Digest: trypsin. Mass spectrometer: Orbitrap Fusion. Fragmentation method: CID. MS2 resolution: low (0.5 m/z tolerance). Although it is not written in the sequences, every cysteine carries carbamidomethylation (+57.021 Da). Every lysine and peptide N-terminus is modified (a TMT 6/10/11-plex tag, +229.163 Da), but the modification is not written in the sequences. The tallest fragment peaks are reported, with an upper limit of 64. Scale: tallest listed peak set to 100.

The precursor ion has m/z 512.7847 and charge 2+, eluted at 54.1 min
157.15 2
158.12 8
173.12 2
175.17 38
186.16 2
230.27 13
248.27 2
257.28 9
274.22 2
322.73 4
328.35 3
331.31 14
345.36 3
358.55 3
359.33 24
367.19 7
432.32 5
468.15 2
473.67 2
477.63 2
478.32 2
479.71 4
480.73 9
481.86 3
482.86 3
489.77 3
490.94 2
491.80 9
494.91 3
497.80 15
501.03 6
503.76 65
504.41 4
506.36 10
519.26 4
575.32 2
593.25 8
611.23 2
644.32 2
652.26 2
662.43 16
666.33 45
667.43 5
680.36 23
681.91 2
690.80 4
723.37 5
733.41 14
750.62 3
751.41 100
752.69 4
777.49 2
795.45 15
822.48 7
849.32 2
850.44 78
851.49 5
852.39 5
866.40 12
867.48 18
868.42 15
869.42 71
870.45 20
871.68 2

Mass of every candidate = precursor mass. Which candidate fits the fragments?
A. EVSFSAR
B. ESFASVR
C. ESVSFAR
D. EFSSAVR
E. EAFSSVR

D
Totals of matched b and y ions: 5 for A, 8 for B, 5 for C, 12 for D and 6 for E.

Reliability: firm
Peak annotations:
| m/z | ion |
|---|---|
| 175.17 | y1 +R |
| 274.22 | y2 +V |
| 345.36 | y3 +A |
| 432.32 | y4 +S |
| 519.26 | y5 +S |
| 666.33 | y6 +F |
| 359.33 | b1 +E |
| 506.36 | b2 +F |
| 593.25 | b3 +S |
| 680.36 | b4 +S |
| 751.41 | b5 +A |
| 850.44 | b6 +V |
| 157.15 | y1-H2O |
| 158.12 | y1-NH3 |
| 257.28 | y2-NH3 |
| 575.32 | b3-H2O |
| 662.43 | b4-H2O |
| 733.41 | b5-H2O |
| 331.31 | a1 |
| 478.32 | a2 |
| 723.37 | a5 |
| 822.48 | a6 |
| 503.76 | p-H2O(2+) |
| 667.43 | y6 isotope |
| 851.49 | b6 isotope |